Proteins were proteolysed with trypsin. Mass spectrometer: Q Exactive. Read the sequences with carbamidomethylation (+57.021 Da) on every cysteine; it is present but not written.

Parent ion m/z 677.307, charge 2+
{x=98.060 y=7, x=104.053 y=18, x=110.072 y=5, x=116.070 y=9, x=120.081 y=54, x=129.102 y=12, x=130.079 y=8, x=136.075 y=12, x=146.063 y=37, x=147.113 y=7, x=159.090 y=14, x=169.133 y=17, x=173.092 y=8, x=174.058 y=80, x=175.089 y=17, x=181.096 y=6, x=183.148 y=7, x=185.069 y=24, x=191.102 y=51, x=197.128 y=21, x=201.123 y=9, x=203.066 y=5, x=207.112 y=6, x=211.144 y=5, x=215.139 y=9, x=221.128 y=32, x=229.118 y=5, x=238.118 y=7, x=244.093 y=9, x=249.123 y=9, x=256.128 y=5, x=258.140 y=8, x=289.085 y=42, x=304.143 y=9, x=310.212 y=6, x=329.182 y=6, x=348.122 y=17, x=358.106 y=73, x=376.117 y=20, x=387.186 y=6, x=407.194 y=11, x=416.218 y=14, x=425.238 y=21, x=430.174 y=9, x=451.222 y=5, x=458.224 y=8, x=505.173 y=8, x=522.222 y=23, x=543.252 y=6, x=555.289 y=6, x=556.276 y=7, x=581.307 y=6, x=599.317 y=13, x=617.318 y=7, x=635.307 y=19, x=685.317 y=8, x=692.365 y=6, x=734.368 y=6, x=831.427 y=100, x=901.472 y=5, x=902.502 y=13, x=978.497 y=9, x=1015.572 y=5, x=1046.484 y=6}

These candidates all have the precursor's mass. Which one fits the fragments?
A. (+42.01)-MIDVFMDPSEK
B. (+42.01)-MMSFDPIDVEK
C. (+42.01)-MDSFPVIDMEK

(C)
Match counts for b and y ions: 2 for A, 2 for B and 11 for C.

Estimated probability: 99%
Interpreted peaks:
831.427 → y7
174.058 → b1
358.106 → b3-H2O
120.081 → imm. F
289.085 → b2
146.063 → a1
522.222 → y4
197.128 → int PV
425.238 → int PVID
376.117 → b3
635.307 → y5
104.053 → imm. M
348.122 → a3
169.133 → int PV-CO
416.218 → y7^2+
129.102 → y1-H2O
407.194 → y3
978.497 → y8
201.123 → int ID-CO
505.173 → b4-H2O
685.317 → int PVIDME
147.113 → y1
556.276 → int PVIDM
734.368 → y6
310.212 → int PVI
203.066 → int DS
229.118 → int ID